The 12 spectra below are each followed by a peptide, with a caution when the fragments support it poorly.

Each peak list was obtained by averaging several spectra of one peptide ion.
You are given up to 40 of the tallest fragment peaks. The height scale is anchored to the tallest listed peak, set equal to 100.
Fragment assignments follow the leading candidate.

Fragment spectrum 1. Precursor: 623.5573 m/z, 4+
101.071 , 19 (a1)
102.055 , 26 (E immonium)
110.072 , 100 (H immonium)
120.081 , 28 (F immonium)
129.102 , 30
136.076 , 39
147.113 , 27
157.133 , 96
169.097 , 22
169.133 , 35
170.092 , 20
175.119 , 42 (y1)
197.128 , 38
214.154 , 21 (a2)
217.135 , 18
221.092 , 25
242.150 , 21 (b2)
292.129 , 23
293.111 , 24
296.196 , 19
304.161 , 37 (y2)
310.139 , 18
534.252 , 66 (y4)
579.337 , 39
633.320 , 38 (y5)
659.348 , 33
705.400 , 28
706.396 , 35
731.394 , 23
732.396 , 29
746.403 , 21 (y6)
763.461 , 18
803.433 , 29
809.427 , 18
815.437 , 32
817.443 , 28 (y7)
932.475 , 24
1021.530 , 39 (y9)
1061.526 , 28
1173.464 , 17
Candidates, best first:
1. QINNHNANEAINHGFALVTEER | 0.90
Intensity explained: 38%
Protein: Galactose/methyl galactoside import ATP-binding protein MglA (mglA, P0AAG8)
Location: 326-347

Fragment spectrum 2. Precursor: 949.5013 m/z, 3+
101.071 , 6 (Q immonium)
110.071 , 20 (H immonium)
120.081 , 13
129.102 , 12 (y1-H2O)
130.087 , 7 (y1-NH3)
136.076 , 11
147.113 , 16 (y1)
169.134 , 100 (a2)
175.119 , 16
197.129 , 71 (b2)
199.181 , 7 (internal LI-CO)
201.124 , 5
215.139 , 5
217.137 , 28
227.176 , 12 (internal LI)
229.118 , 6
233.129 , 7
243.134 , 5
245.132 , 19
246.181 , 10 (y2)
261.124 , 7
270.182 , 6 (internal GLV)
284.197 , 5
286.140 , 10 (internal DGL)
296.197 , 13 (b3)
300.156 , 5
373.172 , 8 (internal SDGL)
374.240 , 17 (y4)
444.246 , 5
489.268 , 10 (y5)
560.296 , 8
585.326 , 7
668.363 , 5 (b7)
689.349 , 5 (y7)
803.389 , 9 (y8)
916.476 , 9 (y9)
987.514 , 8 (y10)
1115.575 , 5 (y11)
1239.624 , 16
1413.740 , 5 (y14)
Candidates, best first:
1. PVVSDGLVLIHTSN(+0.98)GQLQALNEADGAVK | 0.99
Intensity explained: 69%
Protein: Outer membrane protein assembly factor BamB (bamB, P77774)
Location: 155-182

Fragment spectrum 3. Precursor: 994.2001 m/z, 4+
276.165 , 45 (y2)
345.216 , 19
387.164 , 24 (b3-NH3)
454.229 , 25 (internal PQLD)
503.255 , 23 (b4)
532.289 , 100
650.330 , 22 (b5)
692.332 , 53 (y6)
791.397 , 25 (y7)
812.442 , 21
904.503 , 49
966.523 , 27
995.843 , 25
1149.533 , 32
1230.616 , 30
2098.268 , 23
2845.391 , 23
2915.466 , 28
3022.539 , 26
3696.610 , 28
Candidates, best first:
1. QFQVFSEQNTSSYSAEPQLDVNYYQNDVGPFDTR | 0.60

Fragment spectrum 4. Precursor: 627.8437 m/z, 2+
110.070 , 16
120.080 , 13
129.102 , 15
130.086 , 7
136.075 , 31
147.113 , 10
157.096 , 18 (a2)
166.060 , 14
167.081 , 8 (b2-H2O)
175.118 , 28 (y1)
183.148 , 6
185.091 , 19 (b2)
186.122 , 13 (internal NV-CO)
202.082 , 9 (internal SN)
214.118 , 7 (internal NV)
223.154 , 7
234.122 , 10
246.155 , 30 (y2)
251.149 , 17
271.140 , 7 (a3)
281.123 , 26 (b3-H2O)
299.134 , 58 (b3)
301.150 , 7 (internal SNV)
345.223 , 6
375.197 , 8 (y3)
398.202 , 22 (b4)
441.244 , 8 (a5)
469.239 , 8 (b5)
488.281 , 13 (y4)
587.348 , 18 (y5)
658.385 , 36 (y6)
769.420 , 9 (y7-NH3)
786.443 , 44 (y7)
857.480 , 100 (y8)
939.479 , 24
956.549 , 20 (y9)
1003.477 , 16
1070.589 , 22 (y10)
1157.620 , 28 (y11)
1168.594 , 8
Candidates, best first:
1. PSNVAQAVIEAR | 0.99
Intensity explained: 74%
Protein: Elongation factor G (fusA, P0A6M8)
Location: 691-702

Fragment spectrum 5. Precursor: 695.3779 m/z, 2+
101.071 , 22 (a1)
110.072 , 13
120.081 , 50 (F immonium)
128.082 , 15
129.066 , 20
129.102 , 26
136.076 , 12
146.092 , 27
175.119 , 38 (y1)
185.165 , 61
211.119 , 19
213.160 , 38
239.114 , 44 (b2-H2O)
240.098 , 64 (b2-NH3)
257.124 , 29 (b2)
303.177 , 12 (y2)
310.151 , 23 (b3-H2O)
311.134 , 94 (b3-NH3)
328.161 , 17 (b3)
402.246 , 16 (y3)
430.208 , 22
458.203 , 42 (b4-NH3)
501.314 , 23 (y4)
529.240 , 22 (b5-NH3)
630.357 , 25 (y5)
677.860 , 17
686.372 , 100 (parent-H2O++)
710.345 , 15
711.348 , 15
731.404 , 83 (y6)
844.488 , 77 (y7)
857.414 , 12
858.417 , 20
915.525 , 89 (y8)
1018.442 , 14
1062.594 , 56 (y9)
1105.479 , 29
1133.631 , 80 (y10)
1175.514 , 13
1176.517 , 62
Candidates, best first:
1. QQAFALTEVVQR | 0.99
Intensity explained: 69%
Protein: Chromosome partition protein MukB (mukB, P22523)
Location: 955-966

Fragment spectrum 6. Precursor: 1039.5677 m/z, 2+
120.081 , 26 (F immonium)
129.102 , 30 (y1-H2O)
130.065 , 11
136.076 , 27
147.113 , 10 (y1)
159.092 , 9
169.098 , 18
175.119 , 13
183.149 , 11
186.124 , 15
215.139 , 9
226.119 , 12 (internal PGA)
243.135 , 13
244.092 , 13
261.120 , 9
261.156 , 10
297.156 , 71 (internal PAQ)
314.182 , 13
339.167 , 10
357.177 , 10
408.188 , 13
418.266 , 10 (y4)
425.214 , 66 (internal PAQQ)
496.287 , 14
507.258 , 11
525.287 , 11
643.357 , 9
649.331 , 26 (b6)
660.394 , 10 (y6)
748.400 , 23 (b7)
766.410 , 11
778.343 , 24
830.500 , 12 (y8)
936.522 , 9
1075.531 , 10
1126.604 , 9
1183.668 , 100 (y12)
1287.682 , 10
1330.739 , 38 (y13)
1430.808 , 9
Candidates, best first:
1. Q(-17.03)IPAQQVFPGAQGLLEGLTK | 0.90
Intensity explained: 57%

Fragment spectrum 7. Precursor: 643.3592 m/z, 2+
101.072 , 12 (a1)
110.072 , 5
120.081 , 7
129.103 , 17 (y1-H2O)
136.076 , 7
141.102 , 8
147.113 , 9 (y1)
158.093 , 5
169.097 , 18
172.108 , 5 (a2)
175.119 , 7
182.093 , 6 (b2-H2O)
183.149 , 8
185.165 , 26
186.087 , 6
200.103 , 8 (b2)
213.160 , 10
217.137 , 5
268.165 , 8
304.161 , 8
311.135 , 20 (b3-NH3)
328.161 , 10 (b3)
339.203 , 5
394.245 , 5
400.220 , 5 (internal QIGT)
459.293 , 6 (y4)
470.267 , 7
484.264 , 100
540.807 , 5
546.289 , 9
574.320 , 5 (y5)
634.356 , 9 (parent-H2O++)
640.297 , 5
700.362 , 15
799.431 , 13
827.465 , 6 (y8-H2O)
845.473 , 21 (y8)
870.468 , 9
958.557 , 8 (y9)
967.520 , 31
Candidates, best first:
1. QAQIGTIDAQIK | 0.99
Intensity explained: 31%
Protein: Macrolide export protein MacA (macA, P75830)
Location: 157-168

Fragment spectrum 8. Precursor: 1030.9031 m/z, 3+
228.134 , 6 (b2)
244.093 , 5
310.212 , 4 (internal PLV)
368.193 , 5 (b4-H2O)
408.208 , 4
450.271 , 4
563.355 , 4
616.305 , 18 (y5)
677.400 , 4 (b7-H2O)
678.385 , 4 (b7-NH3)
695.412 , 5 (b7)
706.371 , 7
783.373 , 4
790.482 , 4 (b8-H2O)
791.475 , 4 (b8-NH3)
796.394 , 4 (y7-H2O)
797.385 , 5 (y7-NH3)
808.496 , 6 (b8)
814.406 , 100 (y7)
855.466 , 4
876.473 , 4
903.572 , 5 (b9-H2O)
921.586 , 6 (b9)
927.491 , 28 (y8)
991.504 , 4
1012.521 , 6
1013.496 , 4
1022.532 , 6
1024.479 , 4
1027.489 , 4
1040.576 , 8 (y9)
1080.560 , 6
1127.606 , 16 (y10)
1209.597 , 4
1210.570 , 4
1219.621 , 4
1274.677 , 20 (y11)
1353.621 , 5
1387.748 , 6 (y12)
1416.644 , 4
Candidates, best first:
1. QVSAPLVLIVVNNNGGQIFSLLPTPQSER | 0.90
Intensity explained: 74%
Protein: 2-succinyl-5-enolpyruvyl-6-hydroxy-3-cyclohexene-1-carboxylate synthase (menD, P17109)
Location: 457-485

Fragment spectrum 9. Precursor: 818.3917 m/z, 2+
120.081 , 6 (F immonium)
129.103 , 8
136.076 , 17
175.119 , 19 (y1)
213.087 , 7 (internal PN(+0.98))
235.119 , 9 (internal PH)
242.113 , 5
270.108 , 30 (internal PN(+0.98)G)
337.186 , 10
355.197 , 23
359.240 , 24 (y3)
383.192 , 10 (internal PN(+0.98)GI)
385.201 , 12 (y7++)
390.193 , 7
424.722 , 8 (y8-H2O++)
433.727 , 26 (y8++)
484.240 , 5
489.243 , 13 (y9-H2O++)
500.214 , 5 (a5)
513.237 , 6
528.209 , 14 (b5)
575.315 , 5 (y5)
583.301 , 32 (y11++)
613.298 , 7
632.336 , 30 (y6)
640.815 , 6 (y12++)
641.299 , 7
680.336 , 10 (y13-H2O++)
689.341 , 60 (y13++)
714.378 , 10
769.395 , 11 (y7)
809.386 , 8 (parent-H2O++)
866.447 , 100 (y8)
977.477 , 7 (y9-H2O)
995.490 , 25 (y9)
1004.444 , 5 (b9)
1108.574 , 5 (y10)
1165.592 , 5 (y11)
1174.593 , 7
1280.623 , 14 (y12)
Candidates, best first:
1. Q(-17.03)FPN(+0.98)GIEPHGTDALR | 0.99
Intensity explained: 82%
Protein: Valine--tRNA ligase (valS, P07118)
Location: 601-615

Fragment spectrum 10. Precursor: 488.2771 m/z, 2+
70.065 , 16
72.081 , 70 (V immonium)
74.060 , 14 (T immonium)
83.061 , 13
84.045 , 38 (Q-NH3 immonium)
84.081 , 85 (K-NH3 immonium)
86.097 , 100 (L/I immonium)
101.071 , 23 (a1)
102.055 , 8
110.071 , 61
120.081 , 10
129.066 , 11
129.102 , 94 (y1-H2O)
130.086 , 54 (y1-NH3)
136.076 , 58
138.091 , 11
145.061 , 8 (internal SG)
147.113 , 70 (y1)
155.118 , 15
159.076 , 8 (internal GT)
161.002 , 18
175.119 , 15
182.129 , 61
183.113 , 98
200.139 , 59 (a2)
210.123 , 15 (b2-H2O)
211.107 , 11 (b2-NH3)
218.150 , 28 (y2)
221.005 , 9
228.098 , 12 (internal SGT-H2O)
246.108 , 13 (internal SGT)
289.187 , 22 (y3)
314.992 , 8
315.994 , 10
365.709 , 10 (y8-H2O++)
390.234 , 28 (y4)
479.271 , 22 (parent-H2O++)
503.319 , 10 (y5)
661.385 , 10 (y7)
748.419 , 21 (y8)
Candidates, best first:
1. QVSGTLTAAK | 0.99
Intensity explained: 66%

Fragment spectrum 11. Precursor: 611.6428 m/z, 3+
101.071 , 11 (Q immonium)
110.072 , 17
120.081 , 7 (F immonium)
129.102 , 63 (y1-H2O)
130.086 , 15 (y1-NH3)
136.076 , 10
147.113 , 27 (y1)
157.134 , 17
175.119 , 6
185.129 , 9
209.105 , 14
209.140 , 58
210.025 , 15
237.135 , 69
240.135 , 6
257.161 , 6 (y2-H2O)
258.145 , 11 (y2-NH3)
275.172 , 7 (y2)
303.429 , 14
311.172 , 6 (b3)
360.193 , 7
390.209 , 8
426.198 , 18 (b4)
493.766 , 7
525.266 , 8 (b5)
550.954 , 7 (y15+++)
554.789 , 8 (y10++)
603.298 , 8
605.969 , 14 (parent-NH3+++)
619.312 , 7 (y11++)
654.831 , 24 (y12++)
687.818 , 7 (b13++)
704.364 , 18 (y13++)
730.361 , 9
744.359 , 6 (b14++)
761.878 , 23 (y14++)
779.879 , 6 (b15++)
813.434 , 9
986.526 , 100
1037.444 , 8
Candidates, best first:
1. Q(-17.03)AKDVAESDRGFSLAQK | 0.99
Intensity explained: 43%
Protein: Aconitate hydratase B (acnB, P36683)
Location: 371-387

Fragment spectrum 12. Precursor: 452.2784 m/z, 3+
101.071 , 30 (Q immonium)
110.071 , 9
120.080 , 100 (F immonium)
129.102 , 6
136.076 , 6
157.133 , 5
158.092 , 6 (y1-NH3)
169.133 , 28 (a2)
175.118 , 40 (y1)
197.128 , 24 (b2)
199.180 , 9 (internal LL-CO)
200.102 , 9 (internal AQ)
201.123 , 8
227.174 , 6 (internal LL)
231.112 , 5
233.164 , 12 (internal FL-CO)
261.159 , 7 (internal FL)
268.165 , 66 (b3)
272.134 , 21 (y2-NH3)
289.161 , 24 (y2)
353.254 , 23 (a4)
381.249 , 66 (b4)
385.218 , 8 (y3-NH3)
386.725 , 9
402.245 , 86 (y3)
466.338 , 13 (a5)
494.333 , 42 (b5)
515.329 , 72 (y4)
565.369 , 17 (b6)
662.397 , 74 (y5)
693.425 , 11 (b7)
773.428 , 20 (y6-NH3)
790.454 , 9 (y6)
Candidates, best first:
1. PVALLAQFLLNR | 0.99
Intensity explained: 95%
Protein: Cytosol aminopeptidase (pepA, P68767)
Location: 485-496

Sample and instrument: The biological material was derived from Escherichia coli. The fragments were produced by HCD.